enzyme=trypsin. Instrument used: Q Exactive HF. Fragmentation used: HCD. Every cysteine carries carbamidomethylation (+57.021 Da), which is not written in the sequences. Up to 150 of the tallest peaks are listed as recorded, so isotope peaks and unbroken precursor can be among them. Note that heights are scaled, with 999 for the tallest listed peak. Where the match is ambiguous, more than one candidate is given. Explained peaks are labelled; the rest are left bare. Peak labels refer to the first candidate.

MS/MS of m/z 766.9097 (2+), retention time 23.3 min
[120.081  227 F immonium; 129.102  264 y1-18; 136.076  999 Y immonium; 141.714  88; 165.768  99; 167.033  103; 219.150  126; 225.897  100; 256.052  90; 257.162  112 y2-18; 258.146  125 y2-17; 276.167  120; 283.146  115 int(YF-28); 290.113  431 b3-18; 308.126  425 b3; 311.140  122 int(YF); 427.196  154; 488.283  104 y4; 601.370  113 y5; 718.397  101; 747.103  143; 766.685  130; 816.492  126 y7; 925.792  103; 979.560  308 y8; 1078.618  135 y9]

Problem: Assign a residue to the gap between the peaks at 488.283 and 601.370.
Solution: The gap equals 113.087 and corresponds to leucine or isoleucine (L/I), which has a residue mass of 113.084.

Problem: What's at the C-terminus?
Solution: Lysine [K].

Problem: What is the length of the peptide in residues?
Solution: 13 residues in total.

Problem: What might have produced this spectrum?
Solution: GSYFVYSKLNVQK
Confidence: 99%

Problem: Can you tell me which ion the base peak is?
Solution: Peak m/z 136.076 -> Y immonium: the immonium ion of tyrosine.

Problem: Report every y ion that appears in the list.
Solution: y4, y5, y7, y8 and y9.

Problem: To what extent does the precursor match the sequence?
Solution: We calculate m/z 766.9090, so the error is +0.9 ppm.

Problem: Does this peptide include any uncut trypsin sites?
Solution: 1, namely after K8.